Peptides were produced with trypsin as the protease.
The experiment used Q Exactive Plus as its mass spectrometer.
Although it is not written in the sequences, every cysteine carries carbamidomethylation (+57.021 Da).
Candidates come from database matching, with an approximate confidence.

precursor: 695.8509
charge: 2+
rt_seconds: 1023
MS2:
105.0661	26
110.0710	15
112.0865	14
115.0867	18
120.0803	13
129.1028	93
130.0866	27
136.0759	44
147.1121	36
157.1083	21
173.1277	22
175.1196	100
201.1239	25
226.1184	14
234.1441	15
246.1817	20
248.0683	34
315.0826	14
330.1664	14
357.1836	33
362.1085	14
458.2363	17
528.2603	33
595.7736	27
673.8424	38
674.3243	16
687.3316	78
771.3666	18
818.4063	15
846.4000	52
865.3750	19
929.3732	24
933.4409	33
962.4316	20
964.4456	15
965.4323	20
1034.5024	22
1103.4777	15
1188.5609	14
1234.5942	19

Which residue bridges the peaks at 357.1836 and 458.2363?
The observed gap, 101.0527, agrees with the residue mass of threonine (T), 101.0477.

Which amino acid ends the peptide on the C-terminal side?
R = arginine.

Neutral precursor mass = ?
1389.687 Da, i.e. (m/z − 1.00728) × 2.

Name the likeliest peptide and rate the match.
RAETPAGYPCIR
Posterior probability: 99%

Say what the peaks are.
175.1196 = y_1; 687.3316 = prec-NH3^2+; 846.4000 = b_8; 136.0759 = immonium Y; 357.1836 = b_3; 528.2603 = y_4-NH3; 933.4409 = y_8; 1034.5024 = y_9; 157.1083 = y_1-H2O; 1234.5942 = y_11; 458.2363 = b_4; 818.4063 = a_8; 1103.4777 = b_10; 226.1184 = internal PAG; 112.0865 = immonium R-NH3